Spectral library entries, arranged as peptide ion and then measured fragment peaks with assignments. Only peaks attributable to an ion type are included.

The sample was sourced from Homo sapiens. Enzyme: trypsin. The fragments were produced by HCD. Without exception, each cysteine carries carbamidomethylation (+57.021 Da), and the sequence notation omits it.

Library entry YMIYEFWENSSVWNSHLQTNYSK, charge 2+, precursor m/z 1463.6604
295.111,100 "b2"
1377.655,84 "y11"
267.116,57 "a2"
612.299,54 "y5"
408.196,51 "b3"
853.441,47 "y7"
1191.577,45 "y10"
740.358,43 "y6"
293.113,41 "internal YE"
1077.531,40 "y9"
990.499,36 "y8"
1455.152,35 "prec-17^2"
511.252,34 "y4"
1764.821,34 "y15"
440.181,33 "internal YEF"
136.076,32 "immonium Y"
1893.874,29 "y16"
2079.962,28 "y17"
1563.757,28 "y13"
1650.784,26 "y14"
723.333,24 "y6-17"
397.208,23 "y3"
847.369,22 "b6"
1476.725,21 "y12"
537.237,19 "internal MIYE"
234.145,18 "y2"
700.303,18 "b5"
406.196,18 "internal IYE"
1114.016,17 "y18^2"
249.160,17 "internal IY-28"
1033.450,17 "b7"
277.154,16 "internal IY"
1162.493,15 "b8"
1360.634,14 "y11-17"
463.196,14 "internal EFW"
819.375,12 "a6"
722.345,12 "y6-18"
1174.551,11 "y10-17"
672.308,11 "a5"
1260.075,11 "y20^2"
1747.807,11 "y15-17"
1178.541,11 "y19^2"
571.259,10 "b4"
159.091,10 "immonium W"
2062.913,10 "y17-17"
334.155,10 "internal FW"
1040.480,10 "y17^2"
543.266,9 "a4"
626.265,8 "internal YEFW"
Posterior probability: 0.99

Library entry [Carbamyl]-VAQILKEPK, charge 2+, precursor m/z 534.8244
115.087,100 "a1"
244.165,89 "y2"
143.082,81 "b1"
86.097,57 "immonium L/I"
129.102,54 "y1-18"
200.103,34 "internal AQ"
355.197,30 "y3-18"
214.118,30 "b2"
84.081,28 "immonium K-17"
614.386,27 "y5"
101.071,25 "immonium Q"
147.113,24 "y1"
727.473,23 "y6"
226.155,22 "y2-18"
342.177,18 "b3"
501.304,17 "y4"
313.188,14 "internal AQI"
484.315,13 "internal ILKE"
463.785,13 "y8^2"
419.758,13 "y7-17^2"
455.261,13 "b4"
242.186,11 "internal LK"
84.045,11 "immonium E-18"
419.262,11 "y7-18^2"
325.151,10 "b3-17"
130.087,9 "y1-17"
855.523,8 "y7"
373.208,7 "y3"
838.502,7 "y7-17"
101.108,6 "immonium K"
Posterior probability: 0.99